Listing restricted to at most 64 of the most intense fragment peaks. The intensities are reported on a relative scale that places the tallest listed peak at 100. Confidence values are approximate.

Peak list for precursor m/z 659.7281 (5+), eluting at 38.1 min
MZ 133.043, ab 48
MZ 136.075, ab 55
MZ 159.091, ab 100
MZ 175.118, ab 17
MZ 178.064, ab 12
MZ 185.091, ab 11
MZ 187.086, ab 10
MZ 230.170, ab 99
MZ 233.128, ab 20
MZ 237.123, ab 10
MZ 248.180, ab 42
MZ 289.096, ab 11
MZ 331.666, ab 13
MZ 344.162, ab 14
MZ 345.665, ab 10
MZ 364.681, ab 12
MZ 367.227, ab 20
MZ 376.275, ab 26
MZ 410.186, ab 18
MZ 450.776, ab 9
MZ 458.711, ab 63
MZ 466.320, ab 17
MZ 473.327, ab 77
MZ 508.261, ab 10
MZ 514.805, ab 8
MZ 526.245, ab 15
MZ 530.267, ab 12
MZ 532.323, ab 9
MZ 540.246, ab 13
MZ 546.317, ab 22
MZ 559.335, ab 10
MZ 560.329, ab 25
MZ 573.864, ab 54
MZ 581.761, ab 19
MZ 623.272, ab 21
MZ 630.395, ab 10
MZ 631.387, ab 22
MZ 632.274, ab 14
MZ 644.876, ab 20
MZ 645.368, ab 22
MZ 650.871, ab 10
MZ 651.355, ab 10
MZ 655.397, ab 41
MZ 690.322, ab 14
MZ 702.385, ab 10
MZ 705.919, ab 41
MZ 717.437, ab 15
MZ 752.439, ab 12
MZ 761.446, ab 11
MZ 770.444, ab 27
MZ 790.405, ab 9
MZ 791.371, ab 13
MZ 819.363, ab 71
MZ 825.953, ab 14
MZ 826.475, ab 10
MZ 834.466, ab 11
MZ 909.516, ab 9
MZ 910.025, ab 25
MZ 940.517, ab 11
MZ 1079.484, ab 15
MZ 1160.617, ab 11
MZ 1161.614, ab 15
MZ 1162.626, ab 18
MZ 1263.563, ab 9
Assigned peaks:
376.28 → y1 +K[TMT6plex]
473.33 → y2 +P
466.32 → y4²⁺ +TK[TMT6plex]
573.86 → y6²⁺ +SQ
655.40 → y7²⁺ +Y
705.92 → y8²⁺ +T
770.44 → y9²⁺ +E
834.47 → y10²⁺ +Q
367.23 → b1 +[TMT6plex]-H
690.32 → b3 +YC[Carbamidomethyl]
345.67 → b3²⁺
819.36 → b4 +E
410.19 → b4²⁺
458.71 → b5²⁺ +P
1079.48 → b6 +Y
540.25 → b6²⁺
825.95 → y10-NH3²⁺
581.76 → b7-H2O²⁺
1263.56 → b8-H2O
791.37 → a4
289.10 → internal C[Carbamidomethyl]Q
133.04 → immonium C(cam)
136.08 → immonium Y
159.09 → immonium W
230.17 → tag ion
Hits:
1. [TMT6plex]-HYC[Carbamidomethyl]EPYTTWC[Carbamidomethyl]QETYSQTK[TMT6plex]PK[TMT6plex] (0.99)
Mods: a TMT 6/10/11-plex tag on the N-terminus, carbamidomethylation on C3, carbamidomethylation on C10, a TMT 6/10/11-plex tag on K18 and a TMT 6/10/11-plex tag on K20 | Molecular formula: C139[13C]12H223N32[15N]3O43S2 | Precursor mass error: -1.6 ppm | Intensity explained: 61% | Backbone bonds with an ion: 13 of 19 | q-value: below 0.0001 | Organism: Homo sapiens | Residues the ladder does not order: Y2-C3, T7-C10, S15-Q16, T17-K18

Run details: Organism: Homo sapiens. Recorded for this sample: strain: SaOS-2; material: osteosarcoma cells; tmt mix: MST4 overexpression and empty vector control, three replicates each. The sample was digested using trypsin. Mass spectrometer: Orbitrap Fusion. Fragmentation method: HCD.